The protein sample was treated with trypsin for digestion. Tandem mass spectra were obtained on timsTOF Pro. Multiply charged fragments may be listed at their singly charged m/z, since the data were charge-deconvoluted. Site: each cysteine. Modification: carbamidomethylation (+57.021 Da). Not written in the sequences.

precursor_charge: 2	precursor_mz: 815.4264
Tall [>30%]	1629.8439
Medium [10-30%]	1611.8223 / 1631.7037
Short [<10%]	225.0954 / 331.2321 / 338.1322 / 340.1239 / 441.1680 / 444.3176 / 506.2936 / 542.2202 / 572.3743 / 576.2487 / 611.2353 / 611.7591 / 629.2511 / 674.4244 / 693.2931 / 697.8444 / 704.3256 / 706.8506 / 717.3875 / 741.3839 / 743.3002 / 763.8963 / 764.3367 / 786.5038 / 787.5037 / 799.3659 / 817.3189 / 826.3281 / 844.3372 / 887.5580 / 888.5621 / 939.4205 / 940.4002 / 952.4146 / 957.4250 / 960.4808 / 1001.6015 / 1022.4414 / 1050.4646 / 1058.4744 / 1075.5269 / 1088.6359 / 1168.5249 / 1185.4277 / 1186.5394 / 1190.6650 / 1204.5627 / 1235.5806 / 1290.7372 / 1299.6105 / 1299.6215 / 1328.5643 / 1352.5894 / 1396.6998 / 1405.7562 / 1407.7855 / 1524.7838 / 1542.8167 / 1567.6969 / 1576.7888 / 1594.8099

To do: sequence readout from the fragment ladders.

The precursor m/z of 815.4264 at charge 2+ translates to a neutral mass of 1628.838 Da.

y ions: C-terminus first, starting mass water plus a proton (19.018):
y(n) 331.2321: +312.2143 = maybe R + R
y(n) 444.3176: +113.0855 = L/I
y(n) 572.3743: +128.0567 = Q
y(n) 786.5038: +214.1295 = possibly L/I + T (order not shown)
y(n) 887.5580: +101.0542 = T
y(n) 1001.6015: +114.0435 = N
y(n) 1088.6359: +87.0344 = S
y(n) 1290.7372: +202.1013 = maybe T + T
y(n) 1405.7562: +115.0190 = D
y(n) 1542.8167: +137.0605 = H
Delta mass, final y ion to intact peptide (MH+): 87.03 = S

Reading from the N-terminal end, the b series starts at a proton (1.007):
b2 225.0954: +224.0881 = possibly H + S (order not shown)
b3 340.1239: +115.0285 = D
b4 441.1680: +101.0441 = T
b5 542.2202: +101.0522 = T
b6 629.2511: +87.0309 = S
b7 743.3002: +114.0491 = N
b8 844.3372: +101.0370 = T
b9 957.4250: +113.0878 = L/I
b10 1058.4744: +101.0494 = T
b11 1186.5394: +128.0650 = Q
b12 1299.6215: +113.0821 = L/I
(MH+ - H2O) less the final b ion: 312.21 = maybe R + R

What the steps support is SHDTTSNTLTQL[gap 312.2143]; they leave the rest open. I and L are not distinguished.

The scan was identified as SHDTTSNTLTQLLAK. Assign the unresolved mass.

The gap of 312.2143 is LAK, calculated 312.216.
The peptide's calculated mass is 1628.837 Da.

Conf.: almost certain, 99%
Peak assignments:
- 225.10: b2
- 331.23: y3
- 340.12: b3
- 441.17: b4
- 444.32: y4
- 542.22: b5
- 572.37: y5
- 611.24: b6-H2O
- 629.25: b6
- 697.84: b13-H2O 2+
- 706.85: b13 2+
- 743.30: b7
- 786.50: y7
- 826.33: b8-H2O
- 844.34: b8
- 887.56: y8
- 939.42: b9-H2O
- 940.40: b9-NH3
- 957.43: b9
- 1001.60: y9
- 1058.47: b10
- 1088.64: y10
- 1168.52: b11-H2O
- 1186.54: b11
- 1290.74: y12
- 1299.62: b12
- 1405.76: y13
- 1524.78: y14-H2O
- 1542.82: y14
- 1629.84: precursor